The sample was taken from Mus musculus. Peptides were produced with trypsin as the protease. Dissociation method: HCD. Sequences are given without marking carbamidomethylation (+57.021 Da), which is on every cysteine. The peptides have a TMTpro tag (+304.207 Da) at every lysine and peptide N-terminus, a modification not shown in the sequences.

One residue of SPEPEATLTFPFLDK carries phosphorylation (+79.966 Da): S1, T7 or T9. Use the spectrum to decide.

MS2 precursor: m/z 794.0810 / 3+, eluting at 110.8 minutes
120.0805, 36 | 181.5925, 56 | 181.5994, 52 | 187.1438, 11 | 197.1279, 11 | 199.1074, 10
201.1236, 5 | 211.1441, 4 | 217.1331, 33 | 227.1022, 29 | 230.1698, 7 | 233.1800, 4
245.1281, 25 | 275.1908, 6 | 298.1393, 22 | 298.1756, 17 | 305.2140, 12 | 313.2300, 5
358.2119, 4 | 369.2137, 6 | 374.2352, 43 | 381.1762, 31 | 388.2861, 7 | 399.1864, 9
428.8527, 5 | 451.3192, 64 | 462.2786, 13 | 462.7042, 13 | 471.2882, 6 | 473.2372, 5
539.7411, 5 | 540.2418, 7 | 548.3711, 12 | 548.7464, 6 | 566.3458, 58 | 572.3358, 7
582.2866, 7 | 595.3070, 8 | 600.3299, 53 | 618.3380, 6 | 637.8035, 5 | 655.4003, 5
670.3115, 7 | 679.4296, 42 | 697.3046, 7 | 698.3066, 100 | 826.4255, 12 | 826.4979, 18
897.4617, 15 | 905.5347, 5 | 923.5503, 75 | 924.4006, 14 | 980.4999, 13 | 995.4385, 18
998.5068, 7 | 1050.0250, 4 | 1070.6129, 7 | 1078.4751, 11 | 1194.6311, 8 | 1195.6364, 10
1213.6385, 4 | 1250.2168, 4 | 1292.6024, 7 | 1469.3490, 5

With the modification on S1 there is a fit to b3+ at 698.3066, b5+ at 924.4006 and b6+ at 995.4385; with it on T7 there is not. Judged by b3+ at 698.3066, b5+ at 924.4006 and b6+ at 995.4385, the fit is to S1 and not to T9. The peptide is S[+79.9663]PEPEATLTFPFLDK; the site is S1.

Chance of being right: 0.99
Peak labels: 451.3192 y1+, 566.3458 y2+, 679.4296 y3+, 826.4979 y4+, 923.5503 y5+, 462.2786 y5++, 1070.6129 y6+, 698.3066 b3+, 924.4006 b5+, 995.4385 b6+, 905.5347 y5-H2O+, 471.2882 b2-H3PO4+, 600.3299 b3-H3PO4+, 826.4255 b5-H3PO4+, 897.4617 b6-H3PO4+, 998.5068 b7-H3PO4+, 1078.4751 b7-H2O+, 1292.6024 b9-H2O+, 670.3115 a3+, 199.1074 int PE-CO, 217.1331 int FP-CO, 227.1022 int PE, 245.1281 int FP, 298.1393 int PEA, 358.2119 int PFL, 399.1864 int PEAT, 473.2372 int PFLD, 120.0805 immonium F, 305.2140 cleaved tag